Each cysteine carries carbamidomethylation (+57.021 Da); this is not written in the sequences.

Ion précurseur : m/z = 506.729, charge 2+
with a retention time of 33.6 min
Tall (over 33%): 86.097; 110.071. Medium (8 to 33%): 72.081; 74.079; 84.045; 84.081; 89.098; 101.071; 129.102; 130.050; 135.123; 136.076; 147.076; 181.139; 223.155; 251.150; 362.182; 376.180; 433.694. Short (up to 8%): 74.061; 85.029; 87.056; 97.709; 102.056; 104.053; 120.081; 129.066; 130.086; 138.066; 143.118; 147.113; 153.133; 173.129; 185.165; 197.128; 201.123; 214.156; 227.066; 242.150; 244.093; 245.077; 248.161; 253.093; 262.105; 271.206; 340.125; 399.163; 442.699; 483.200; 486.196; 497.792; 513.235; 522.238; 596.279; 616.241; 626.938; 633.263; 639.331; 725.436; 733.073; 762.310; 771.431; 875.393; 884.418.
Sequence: HLEFSHDQ [near certain]
Elemental formula: C44H61N13O15; Calculated monoisotopic mass: 1011.4410 Da; Explained intensity: 61%; Backbone bonds with an ion: 7 of 7; Organism: Homo sapiens
Ions assigned: y1 = 147.076; y2 = 262.105; y3 = 399.163; y4 = 486.196; y5 = 633.263; y6 = 762.310; y7 = 875.393; b2 = 251.150; b6 2+ = 376.180; b7 2+ = 433.694; y1-H2O = 129.066; y1-NH3 = 130.050; y2-H2O = 244.093; y2-NH3 = 245.077; y5-NH3 = 616.241; b3-H2O = 362.182; b5-H2O = 596.279; a2 = 223.155; internal HD = 253.093; internal SHD = 340.125; E-H2O immonium = 84.045; L/I immonium = 86.097; Q immonium = 101.071; E immonium = 102.056; H immonium = 110.071; F immonium = 120.081

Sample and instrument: The sample under study is from Homo sapiens. Experimental condition: strain: HCA2-hTert; material: primary fibroblasts; genotype: ATG7 knockout; treatment: heavy SILAC labeling (13C6 Arg, 13C6 Lys); time: 6 days of labeling; medium: SILAC MEM with 15% dialyzed FBS; setting: confluent quiescent culture. Fragmented by HCD.